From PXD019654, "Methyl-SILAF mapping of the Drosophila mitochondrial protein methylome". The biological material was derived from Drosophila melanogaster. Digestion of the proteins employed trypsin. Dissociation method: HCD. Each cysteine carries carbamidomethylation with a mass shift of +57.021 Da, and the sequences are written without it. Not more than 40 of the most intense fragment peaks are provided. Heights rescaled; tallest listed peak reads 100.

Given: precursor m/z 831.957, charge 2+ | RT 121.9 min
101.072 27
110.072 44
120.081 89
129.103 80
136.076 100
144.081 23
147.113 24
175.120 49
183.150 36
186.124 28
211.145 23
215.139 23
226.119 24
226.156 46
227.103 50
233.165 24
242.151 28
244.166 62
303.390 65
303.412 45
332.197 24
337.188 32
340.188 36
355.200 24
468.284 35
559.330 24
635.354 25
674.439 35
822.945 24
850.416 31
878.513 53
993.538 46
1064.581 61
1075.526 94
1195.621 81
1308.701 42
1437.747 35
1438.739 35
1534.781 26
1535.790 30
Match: KPEIMADAAYAILTR [fairly high]
Cleavages seen: 7 of 14
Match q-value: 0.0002
Source protein: Hydroxysteroid dehydrogenase-like protein 2 (Hsdl2, Q9VB10)
Precursor neutral mass: 1661.899 Da
Residues whose order the peaks leave open: K1-P2, A8-T14
Fragment assignments:
101.072 27 n/a
110.072 44 n/a
120.081 89 n/a
129.103 80 n/a
136.076 100 immonium Y
144.081 23 n/a
147.113 24 n/a
175.120 49 y_1
183.150 36 n/a
186.124 28 n/a
211.145 23 n/a
215.139 23 n/a
226.119 24 n/a
226.156 46 b_2
227.103 50 n/a
233.165 24 n/a
242.151 28 n/a
244.166 62 n/a
303.390 65 n/a
303.412 45 n/a
332.197 24 n/a
337.188 32 b_3-H2O
340.188 36 int PEI
355.200 24 b_3
468.284 35 b_4
559.330 24 n/a
635.354 25 n/a
674.439 35 n/a
822.945 24 prec-H2O^2
850.416 31 n/a
878.513 53 y_8
993.538 46 y_9
1064.581 61 y_10
1075.526 94 n/a
1195.621 81 y_11
1308.701 42 y_12
1437.747 35 y_13
1438.739 35 y_13 M+1
1534.781 26 n/a
1535.790 30 n/a